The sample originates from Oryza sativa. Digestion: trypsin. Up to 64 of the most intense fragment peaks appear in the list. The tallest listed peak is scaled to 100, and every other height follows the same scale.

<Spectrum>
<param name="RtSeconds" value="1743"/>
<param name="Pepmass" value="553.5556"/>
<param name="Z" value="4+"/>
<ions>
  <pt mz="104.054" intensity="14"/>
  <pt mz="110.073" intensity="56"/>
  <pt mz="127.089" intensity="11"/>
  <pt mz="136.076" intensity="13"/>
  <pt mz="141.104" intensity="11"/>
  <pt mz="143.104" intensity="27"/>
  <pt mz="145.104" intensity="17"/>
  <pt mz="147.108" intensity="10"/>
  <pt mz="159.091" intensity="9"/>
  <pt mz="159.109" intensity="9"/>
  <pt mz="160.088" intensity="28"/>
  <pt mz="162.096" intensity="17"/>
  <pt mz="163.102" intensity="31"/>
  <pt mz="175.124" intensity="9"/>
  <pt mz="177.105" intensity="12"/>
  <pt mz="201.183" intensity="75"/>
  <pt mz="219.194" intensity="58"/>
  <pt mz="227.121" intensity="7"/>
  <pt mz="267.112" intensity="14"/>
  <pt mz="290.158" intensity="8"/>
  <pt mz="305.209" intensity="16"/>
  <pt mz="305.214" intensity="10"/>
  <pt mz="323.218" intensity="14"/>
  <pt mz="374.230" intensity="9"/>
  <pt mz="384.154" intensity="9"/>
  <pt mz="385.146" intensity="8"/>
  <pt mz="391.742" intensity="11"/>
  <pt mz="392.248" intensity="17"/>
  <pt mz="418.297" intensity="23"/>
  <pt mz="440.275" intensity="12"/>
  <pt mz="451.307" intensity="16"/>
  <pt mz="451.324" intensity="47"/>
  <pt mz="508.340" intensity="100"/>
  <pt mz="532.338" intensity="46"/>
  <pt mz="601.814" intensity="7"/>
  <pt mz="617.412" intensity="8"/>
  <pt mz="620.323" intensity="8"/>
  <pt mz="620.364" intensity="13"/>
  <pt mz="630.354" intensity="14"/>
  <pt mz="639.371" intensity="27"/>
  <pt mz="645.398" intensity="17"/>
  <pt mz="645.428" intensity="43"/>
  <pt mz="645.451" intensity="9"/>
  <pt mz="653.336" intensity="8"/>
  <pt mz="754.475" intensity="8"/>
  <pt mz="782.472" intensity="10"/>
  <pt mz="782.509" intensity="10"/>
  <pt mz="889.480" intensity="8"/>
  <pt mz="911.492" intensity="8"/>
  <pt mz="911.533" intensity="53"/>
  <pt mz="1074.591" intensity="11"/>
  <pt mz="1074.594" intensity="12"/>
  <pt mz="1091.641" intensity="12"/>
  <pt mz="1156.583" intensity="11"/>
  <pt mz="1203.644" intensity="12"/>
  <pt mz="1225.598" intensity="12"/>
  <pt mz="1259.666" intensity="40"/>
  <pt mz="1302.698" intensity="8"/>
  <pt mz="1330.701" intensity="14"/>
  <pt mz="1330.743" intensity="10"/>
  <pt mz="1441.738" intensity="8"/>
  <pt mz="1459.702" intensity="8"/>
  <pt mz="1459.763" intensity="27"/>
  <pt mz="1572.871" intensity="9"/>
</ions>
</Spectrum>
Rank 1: [iTRAQ8plex]-LNIHEYQGAELMGK[iTRAQ8plex]
P(correct): 99%
PTMs: an iTRAQ 8-plex tag on the N-terminus and an iTRAQ 8-plex tag on K14 | Matched intensity: 45% | Bonds covered: 12 of 13 | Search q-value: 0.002 | Source protein: Succinate--CoA ligase [ADP-forming] subunit beta, mitochondrial (Os02g0621700, Q6K9N6) | Location: 28-41 | Precursor neutral mass: 2210.193 Da | Order not fixed by the main ion series: Q7-G8
Marked peaks:
* 104.054 = imm(M)
* 110.073 = imm(H)
* 136.076 = imm(Y)
* 305.214 = whole tag
* 391.742 = b4²⁺
* 418.297 = b1
* 451.324 = y1
* 508.340 = y2
* 532.338 = b2
* 639.371 = y3
* 645.428 = b3
* 782.472 = b4
* 911.533 = b5
* 1074.591 = b6
* 1259.666 = b8
* 1330.701 = b9
* 1441.738 = b10-H2O
* 1459.763 = b10